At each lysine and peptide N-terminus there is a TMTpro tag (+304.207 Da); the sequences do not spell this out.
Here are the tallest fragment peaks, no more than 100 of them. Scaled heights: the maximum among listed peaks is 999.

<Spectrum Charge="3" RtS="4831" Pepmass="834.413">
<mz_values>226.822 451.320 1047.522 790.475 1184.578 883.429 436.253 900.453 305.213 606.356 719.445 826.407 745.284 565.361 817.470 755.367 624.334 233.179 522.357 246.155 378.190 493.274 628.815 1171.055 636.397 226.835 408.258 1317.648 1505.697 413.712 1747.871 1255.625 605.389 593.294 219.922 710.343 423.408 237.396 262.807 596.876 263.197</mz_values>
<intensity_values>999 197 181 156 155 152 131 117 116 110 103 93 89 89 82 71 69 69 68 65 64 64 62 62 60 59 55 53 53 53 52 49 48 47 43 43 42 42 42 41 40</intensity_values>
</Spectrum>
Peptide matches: {"STMMAGLSYAHFTQYGYLR": "99%"}
Chemical formula: C107[13C]7H170N26[15N]2O31S2
Theoretical neutral mass: 2500.2204 Da
Explained intensity: 26%
Backbone bonds with an ion: 9 of 18
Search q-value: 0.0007
Neutral mass: 2500.217 Da
Peaks accounted for:
y8	1047.522
y9	1184.578
b6	883.429
y7	900.453
intact tag	305.213
b5	826.407
b4	755.367
b3	624.334
b10	1317.648
y12	1505.697
y10	1255.625

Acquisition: Peptides were produced with trypsin as the protease. For these measurements the instrument was Orbitrap Fusion Lumos.